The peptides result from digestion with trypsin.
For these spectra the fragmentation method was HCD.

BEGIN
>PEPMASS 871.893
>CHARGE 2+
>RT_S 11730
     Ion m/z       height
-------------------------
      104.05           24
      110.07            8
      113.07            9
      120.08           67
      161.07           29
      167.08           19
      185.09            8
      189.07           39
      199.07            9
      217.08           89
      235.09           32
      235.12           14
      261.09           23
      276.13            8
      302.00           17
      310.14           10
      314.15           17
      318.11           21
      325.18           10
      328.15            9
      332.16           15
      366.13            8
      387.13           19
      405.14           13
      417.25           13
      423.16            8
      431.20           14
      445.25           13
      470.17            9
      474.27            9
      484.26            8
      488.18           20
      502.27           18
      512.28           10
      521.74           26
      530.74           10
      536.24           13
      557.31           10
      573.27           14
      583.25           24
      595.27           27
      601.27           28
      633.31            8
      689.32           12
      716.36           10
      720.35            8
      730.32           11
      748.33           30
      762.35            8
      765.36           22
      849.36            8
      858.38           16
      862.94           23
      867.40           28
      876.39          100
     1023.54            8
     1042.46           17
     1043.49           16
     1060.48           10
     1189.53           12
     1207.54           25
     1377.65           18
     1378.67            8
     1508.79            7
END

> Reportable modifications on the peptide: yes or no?
Yes, as follows: carbamidomethylation on C1.

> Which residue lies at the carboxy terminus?
S = serine.

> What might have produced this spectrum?
C[Carbamidomethyl]PETLFQPSFIGMES [99%]

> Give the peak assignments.
104.05 is Imm-M, 120.08 is Imm-F, 161.07 is int. GM-28, 167.08 is int. PS-18, 185.09 is int. PS, 189.07 is int. GM, 217.08 is y2-18, 235.09 is y2, 261.09 is int. ME, 276.13 is int. FQ, 310.14 is int. PET-18, 314.15 is int. PSF-18, 318.11 is int. GME, 328.15 is int. PET, 332.16 is int. PSF, 366.13 is y3, 387.13 is b3, 405.14 is y4-18, 423.16 is y4, 431.20 is int. IGME, 445.25 is int. PSFI, 470.17 is b4-18, 488.18 is b4, 502.27 is int. PSFIG, 536.24 is y5, 573.27 is a5, 583.25 is b5-18, 601.27 is b5, 633.31 is int. PSFIGM, 716.36 is int. PETLFQ, 730.32 is b6-18, 748.33 is b6, 858.38 is b7-18, 867.40 is y8, 876.39 is b7, 1042.46 is b9-18, 1060.48 is b9, 1189.53 is b10-18, 1207.54 is b10, 1377.65 is b12

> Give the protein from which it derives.
Actin, alpha skeletal muscle (ACTA1, P68133), residues 259 to 273; number of other genes with the same peptide: 3.